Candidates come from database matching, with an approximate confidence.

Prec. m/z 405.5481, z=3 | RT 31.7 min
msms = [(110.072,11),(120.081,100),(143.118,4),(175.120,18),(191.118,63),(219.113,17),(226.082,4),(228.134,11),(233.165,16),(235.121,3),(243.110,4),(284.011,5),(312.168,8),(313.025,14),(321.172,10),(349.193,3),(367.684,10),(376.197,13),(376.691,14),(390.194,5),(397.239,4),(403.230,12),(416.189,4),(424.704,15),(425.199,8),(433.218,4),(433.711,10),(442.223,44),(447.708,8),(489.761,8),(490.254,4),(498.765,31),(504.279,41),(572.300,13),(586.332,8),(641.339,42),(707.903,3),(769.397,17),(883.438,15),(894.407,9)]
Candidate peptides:
#1 AFINQHTVER	confident
Calculated monoisotopic mass: 1213.6204 Da
Measured neutral mass: 1213.622 Da
What each peak is:
  110.072 imm. H
  120.081 imm. F
  175.120 y1
  191.118 a2
  219.113 b2
  228.134 int IN
  243.110 int NQ
  312.168 y5-H2O 2+
  321.172 y5 2+
  376.197 y6-H2O 2+
  376.691 y6-NH3 2+
  403.230 y3
  433.218 y7-H2O 2+
  433.711 y7-NH3 2+
  442.223 y7 2+
  489.761 y8-H2O 2+
  490.254 y8-NH3 2+
  498.765 y8 2+
  504.279 y4
  572.300 y9 2+
  641.339 y5
  769.397 y6
  883.438 y7

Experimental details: The biological source of the sample is Homo sapiens. The method of fragmentation was HCD.